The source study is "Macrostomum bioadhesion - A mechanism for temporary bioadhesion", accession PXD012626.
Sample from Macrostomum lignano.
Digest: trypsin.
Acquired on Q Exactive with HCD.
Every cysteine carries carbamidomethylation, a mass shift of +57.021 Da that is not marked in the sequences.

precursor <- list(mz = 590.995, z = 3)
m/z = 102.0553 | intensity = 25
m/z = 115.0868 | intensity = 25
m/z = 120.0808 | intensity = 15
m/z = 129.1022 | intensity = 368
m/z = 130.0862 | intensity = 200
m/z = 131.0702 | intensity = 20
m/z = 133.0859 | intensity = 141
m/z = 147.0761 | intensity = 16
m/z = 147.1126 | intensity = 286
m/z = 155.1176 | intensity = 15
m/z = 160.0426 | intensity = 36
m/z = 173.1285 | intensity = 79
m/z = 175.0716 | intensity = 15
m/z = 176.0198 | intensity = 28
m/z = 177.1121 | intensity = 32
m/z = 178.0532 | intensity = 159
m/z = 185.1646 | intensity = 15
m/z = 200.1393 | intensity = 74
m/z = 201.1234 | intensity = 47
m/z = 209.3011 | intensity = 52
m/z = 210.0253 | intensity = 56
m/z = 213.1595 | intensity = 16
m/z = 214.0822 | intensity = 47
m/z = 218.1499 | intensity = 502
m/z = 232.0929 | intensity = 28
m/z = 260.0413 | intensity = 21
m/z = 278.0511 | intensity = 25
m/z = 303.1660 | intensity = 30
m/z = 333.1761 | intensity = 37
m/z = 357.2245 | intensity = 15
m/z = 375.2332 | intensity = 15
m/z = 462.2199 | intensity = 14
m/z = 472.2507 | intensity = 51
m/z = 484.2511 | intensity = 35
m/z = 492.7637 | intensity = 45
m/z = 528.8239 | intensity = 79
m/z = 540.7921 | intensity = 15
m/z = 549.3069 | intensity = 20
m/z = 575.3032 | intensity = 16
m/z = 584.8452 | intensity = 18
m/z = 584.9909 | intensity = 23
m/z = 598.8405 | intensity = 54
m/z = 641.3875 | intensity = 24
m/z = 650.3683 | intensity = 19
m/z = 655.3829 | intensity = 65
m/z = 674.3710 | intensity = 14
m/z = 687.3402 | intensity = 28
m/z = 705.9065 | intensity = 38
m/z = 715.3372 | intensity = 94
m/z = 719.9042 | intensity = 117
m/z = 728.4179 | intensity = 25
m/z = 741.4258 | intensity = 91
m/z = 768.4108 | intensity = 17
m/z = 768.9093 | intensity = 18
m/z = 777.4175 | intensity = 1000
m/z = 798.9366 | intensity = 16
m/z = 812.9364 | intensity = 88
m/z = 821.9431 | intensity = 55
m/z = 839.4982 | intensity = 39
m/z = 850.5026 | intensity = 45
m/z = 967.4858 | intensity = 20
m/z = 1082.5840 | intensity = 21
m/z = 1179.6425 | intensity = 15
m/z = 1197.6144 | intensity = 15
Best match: SLRDNELRIVLEDAK, probability 0.99
Modified residues: none
Formula: C75H131N23O26
Calculated mass: 1769.9636 Da
Explained intensity: 75%
Bonds covered: 11 of 14
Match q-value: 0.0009
Precursor neutral mass: 1769.963 Da
Order not shown by the fragments: S1-L2, N5-E6, L7-R8
Assigned peaks:
mz,ion
102.06,immonium E
129.10,y1-H2O
130.09,y1-NH3
147.11,y1
173.13,a2
185.16,int(IV-CO)
200.14,y2-H2O
201.12,b2
213.16,int(IV)
218.15,y2
333.18,y3
357.22,b3
462.22,y4
472.25,b4
484.25,b8-NH3^2
492.76,b8^2
528.82,y9^2
540.79,b9-NH3^2
549.31,b9^2
575.30,y5
584.99,parent-H2O^3
598.84,b10^2
650.37,y11^2
655.38,b11^2
674.37,y6
687.34,a6
715.34,b6
719.90,b12^2
768.41,b13-H2O^2
768.91,b13-NH3^2
777.42,b13^2
812.94,b14^2
1179.64,b10-NH3